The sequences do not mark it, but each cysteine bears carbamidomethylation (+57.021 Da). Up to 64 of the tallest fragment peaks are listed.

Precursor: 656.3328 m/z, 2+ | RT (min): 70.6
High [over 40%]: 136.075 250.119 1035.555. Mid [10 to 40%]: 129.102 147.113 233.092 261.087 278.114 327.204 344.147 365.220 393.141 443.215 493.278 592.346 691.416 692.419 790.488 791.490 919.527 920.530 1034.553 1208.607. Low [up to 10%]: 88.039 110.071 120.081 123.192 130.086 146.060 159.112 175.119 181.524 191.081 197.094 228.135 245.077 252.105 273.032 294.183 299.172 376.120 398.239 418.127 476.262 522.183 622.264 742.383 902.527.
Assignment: NYDEVVVQAFK (near certain, 99%)
PTMs: none
Elemental formula: C60H90N14O19
Precursor mass error: +0.3 ppm
Intensity explained: 60%
Cleavages seen: 9 of 10
Source protein: Activating signal cointegrator 1 complex subunit 3 family 1 ASCC3L1, putative (TGME49_223390, S8G5E6)
Organism: Toxoplasma gondii
Assigned peaks: y1 at 147.11; y2 at 294.18; y3 at 365.22; y4 at 493.28; y5 at 592.35; y6 at 691.42; y7 at 790.49; y8 at 919.53; y9 at 1034.55; b2 at 278.11; b3 at 393.14; b4 at 522.18; y1-H2O at 129.10; y1-NH3 at 130.09; b2-NH3 at 261.09; a2 at 250.12; int. VQ at 228.14; int. DE at 245.08; int. VQA at 299.17; int. VVQ at 327.20; int. DEV at 344.15; int. VVQA at 398.24; int. DEVV at 443.22; immonium D at 88.04; immonium F at 120.08; immonium Y at 136.08

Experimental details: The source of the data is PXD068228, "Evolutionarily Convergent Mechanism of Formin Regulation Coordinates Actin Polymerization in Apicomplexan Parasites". The sample derives from Toxoplasma gondii ME49. Recorded for this sample: strain: ME49; extract: in-gel tryptic digest. Enzymatic digestion was performed using trypsin. The instrument in this experiment was Orbitrap Eclipse.